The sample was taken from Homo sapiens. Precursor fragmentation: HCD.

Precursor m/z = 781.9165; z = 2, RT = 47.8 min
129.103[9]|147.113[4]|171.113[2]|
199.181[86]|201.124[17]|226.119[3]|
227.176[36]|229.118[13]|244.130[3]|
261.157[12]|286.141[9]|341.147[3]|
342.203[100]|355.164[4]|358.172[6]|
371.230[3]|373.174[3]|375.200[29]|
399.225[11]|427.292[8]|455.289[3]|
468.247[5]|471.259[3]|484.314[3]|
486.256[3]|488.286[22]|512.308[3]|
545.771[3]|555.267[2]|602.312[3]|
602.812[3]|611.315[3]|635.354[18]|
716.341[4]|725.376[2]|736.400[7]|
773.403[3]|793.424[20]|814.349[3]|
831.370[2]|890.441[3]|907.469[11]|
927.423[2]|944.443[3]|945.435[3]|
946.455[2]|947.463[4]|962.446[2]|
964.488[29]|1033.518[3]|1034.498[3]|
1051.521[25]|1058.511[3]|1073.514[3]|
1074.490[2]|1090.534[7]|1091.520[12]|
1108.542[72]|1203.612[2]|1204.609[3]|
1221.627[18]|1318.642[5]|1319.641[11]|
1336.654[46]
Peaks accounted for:
y1-H2O	129.103
y1	147.113
internal-LG	171.113
a2	199.181
internal-ID-CO	201.124
b2	227.176
internal-ID	229.118
y2-NH3	244.130
y2	261.157
internal-DLG	286.141
b3	342.203
y3-NH3	358.172
internal-DLGS	373.174
y3	375.200
internal-IDLG	399.225
a4	427.292
b4	455.289
y4-NH3	471.259
a5	484.314
y4	488.286
b5	512.308
y11-H2O++	545.771
y12-H2O++	602.312
y12-H2O++ isotope	602.812
y12++	611.315
y5	635.354
y14++	725.376
y6	736.400
prec-NH3++	773.403
y7	793.424
y8-NH3	890.441
y8	907.469
y9-NH3	947.463
y9	964.488
y10-H2O	1033.518
y10-NH3	1034.498
y10	1051.521
b11-NH3	1058.511
y11-H2O	1090.534
y11-NH3	1091.520
y11	1108.542
y12-H2O	1203.612
y12-NH3	1204.609
y12	1221.627
y13-H2O	1318.642
y13	1336.654
Match: IIDLGSGNGTFLNNK
Estimated confidence: 0.99
Modified residues: none; Elemental formula: C68H111N19O23; Theoretical neutral mass: 1561.8100 Da; Precursor error: +5.4 ppm; Species: Homo sapiens; Precursor neutral mass: 1561.818 Da; Stretches of unproven order: none